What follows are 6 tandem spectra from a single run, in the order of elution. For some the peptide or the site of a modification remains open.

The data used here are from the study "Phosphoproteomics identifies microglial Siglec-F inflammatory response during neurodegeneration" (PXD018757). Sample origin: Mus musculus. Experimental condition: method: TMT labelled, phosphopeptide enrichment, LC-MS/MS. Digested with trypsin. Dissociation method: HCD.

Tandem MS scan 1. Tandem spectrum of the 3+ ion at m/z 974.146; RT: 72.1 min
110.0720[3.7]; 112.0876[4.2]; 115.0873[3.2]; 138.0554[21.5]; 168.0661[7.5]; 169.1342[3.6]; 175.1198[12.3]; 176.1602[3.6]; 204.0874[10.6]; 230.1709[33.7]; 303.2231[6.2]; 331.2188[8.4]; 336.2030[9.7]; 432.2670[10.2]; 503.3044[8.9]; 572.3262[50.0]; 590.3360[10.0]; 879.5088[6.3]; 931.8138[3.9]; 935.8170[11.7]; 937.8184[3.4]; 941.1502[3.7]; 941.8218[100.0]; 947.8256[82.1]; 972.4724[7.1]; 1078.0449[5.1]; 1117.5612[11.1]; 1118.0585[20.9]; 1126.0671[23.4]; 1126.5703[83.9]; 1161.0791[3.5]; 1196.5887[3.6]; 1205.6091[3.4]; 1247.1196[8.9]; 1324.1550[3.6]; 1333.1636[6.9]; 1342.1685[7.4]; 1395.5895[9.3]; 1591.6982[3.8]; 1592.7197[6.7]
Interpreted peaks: 112.09 [immonium R-NH3], 175.12 [y1], 230.17 [tag ion], 303.22 [a1], 331.22 [b1], 432.27 [b2], 503.30 [b3], 572.33 [b4-H3PO4], 879.51 [b7-H3PO4], 972.47 [y18++], 1117.56 [y21-NH3++], 1118.06 [y21-NH3++ 13C], 1126.07 [y21++], 1395.59 [y13]
Top candidate: (+229.16)-TTAS(+79.97)PPIPVRPVPQSSASNSQC(+57.02)SSR
Posterior probability: 0.90
PTMs: a TMT 6/10/11-plex tag on the N-terminus, phosphorylation on S4 and carbamidomethylation on C22 | Explained intensity: 34% | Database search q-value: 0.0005 | Residues whose order the peaks leave open: P5-I7, P8-V12, P13-S24

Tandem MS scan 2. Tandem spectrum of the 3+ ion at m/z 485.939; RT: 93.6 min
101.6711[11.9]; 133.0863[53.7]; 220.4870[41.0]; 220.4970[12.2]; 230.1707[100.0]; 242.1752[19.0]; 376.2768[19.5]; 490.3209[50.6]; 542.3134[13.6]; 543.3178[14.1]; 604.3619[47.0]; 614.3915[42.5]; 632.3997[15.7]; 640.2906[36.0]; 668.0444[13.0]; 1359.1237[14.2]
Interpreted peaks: 230.17 [tag ion], 376.28 [y1], 490.32 [y3], 542.31 [b4-H3PO4], 604.36 [y4], 640.29 [b4]
Top candidate: (+229.16)-SVS(+79.97)GVLNGGK(+229.16)
Posterior probability: 0.65
Competing matches: (+229.16)-S(+79.97)VSGVLNGGK(+229.16), probability 0.25
Positional isomers that this scan does not fully resolve.

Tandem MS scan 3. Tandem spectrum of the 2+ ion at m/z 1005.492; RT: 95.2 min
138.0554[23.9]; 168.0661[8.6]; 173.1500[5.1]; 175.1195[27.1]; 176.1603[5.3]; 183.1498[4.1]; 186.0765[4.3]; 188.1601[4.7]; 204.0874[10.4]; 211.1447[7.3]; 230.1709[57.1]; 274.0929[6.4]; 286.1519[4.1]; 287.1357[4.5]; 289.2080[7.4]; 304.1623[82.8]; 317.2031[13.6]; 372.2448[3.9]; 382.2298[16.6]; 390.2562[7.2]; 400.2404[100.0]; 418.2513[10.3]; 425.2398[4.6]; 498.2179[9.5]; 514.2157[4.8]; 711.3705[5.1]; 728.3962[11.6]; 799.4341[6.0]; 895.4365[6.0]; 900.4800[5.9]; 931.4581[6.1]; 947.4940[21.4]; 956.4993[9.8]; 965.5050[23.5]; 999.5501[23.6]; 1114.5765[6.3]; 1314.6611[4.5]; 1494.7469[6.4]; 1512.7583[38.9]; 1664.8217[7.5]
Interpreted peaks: 175.12 [y1], 183.15 [int. PL-CO], 211.14 [int. PL], 230.17 [tag ion], 286.15 [y2-H2O], 287.14 [y2-NH3], 289.21 [a1], 304.16 [y2], 317.20 [b1], 400.24 [b2-H3PO4], 425.24 [int. PLVD], 498.22 [b2], 514.22 [int. PTAED], 711.37 [y6-NH3], 728.40 [y6], 799.43 [y7], 900.48 [y8], 956.50 [precursor-H3PO4++], 999.55 [y9], 1114.58 [y10], 1314.66 [y12], 1494.75 [y14-H2O], 1512.76 [y14]
Top candidate: (+229.16)-ST(+79.97)PTAEDVTAPLVDER
Posterior probability: 0.98
PTMs: a TMT 6/10/11-plex tag on the N-terminus and phosphorylation on T2 | Explained intensity: 72% | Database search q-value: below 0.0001 | Residues whose order the peaks leave open: P3-T4, A5-E6, P11-D14

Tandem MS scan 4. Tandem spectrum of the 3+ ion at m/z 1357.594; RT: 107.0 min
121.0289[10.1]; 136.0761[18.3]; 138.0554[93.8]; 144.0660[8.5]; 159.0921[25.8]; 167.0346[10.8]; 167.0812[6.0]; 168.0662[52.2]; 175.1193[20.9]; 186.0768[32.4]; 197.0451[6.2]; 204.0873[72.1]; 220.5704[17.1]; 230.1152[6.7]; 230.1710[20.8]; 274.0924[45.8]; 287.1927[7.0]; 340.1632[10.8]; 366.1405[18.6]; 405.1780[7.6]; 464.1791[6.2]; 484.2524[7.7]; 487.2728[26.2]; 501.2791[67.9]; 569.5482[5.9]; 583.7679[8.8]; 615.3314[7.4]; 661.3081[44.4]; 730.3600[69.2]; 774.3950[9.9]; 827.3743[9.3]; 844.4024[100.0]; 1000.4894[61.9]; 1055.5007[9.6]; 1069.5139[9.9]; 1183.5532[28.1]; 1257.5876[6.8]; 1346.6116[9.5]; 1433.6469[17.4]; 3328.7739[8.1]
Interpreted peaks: 136.08 [immonium Y], 159.09 [immonium W], 175.12 [y1], 230.12 [int. TQ], 230.17 [tag ion], 287.19 [b1], 340.16 [int. PNQ], 405.18 [int. SGLM(+15.99)], 464.18 [int. GENY], 484.25 [y4-NH3], 487.27 [b3], 501.28 [y4], 615.33 [b4], 661.31 [y5], 730.36 [b5], 774.40 [y6], 827.37 [b6-NH3], 844.40 [b6], 1000.49 [y8], 1055.50 [b8], 1069.51 [y9-H3PO4], 1183.55 [b9], 1257.59 [y11-H3PO4], 1346.61 [b10], 1433.65 [b11]
Top candidate: (+229.16)-GAEQDNPNQYSWGENYAASSGLM(+15.99)STS(+79.97)PELC(+57.02)PTQR
Posterior probability: 0.85
Competing matches: something unlisted, probability 0.15
PTMs: a TMT 6/10/11-plex tag on the N-terminus, oxidation on M23, phosphorylation on S26 and carbamidomethylation on C30 | Explained intensity: 61% | Residues whose order the peaks leave open: A2-E3, P7-N8, W12-S26, P27-E28, P31-Q33

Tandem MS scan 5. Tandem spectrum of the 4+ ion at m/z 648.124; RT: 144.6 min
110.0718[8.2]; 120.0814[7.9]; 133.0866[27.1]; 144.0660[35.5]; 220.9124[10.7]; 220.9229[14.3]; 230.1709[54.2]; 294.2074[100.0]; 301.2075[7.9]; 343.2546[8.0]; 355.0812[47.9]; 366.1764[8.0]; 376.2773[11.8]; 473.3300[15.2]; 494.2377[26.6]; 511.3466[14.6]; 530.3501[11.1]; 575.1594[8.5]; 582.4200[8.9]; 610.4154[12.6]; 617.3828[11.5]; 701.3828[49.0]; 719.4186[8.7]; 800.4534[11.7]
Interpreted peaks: 230.17 [tag ion], 343.25 [b1], 376.28 [y1], 473.33 [y2], 530.35 [y3], 617.38 [y4], 701.38 [b4], 800.45 [b5]
Top candidate: (+229.16)-LWGDVPEVK(+229.16)S(+79.97)PILSGPK(+229.16)
Posterior probability: 0.85
Competing matches: (+229.16)-LWGDVPEVK(+229.16)SPILS(+79.97)GPK(+229.16), probability 0.05
Positional isomers that this scan does not fully resolve.
PTMs: a TMT 6/10/11-plex tag on the N-terminus, a TMT 6/10/11-plex tag on K9, phosphorylation on S10 and a TMT 6/10/11-plex tag on K17 | Explained intensity: 33% | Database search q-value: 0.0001 | Residues whose order the peaks leave open: W2-D4, P6-L13

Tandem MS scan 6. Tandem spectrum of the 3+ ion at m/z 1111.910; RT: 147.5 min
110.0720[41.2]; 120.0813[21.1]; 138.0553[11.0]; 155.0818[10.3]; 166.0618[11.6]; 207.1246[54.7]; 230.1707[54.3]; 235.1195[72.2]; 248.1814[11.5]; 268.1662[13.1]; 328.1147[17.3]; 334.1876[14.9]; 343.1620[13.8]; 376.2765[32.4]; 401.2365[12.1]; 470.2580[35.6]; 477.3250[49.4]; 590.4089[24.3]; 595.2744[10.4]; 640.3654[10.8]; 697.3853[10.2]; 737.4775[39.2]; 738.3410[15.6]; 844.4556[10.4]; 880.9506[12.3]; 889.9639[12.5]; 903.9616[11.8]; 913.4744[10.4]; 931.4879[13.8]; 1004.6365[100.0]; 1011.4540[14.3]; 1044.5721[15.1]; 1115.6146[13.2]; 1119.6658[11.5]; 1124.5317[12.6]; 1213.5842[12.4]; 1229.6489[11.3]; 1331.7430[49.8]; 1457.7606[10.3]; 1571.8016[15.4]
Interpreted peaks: 110.07 [immonium H], 120.08 [immonium F], 155.08 [int. PG], 207.12 [int. PH-CO], 230.17 [tag ion], 235.12 [int. PH], 268.17 [int. PGI], 328.11 [int. PDD], 334.19 [int. PHV], 343.16 [int. IDN], 376.28 [y1], 401.24 [b2], 470.26 [b3-H3PO4], 477.33 [y2], 590.41 [y3], 595.27 [int. PDDPGI], 640.37 [b5-H3PO4], 697.39 [b6-H3PO4], 737.48 [y4], 738.34 [b5], 844.46 [b7-H3PO4], 931.49 [b8-H3PO4], 1004.64 [y7], 1011.45 [b8-H2O], 1044.57 [b9-H3PO4], 1115.61 [b10-H3PO4], 1119.67 [y8], 1124.53 [b9-H2O], 1213.58 [b10], 1229.65 [b12-H3PO4], 1331.74 [y10], 1457.76 [b14-H3PO4], 1571.80 [b15-H3PO4]
Top candidate: (+229.16)-GNS(+79.97)GLGFSIAGGIDNPHVPDDPGIFITK(+229.16)
Posterior probability: 0.99
PTMs: a TMT 6/10/11-plex tag on the N-terminus, phosphorylation on S3 and a TMT 6/10/11-plex tag on K28 | Explained intensity: 91% | Residues whose order the peaks leave open: G1-N2, S3-L5, G6-A10, G11-V18, P19-D20, P22-I24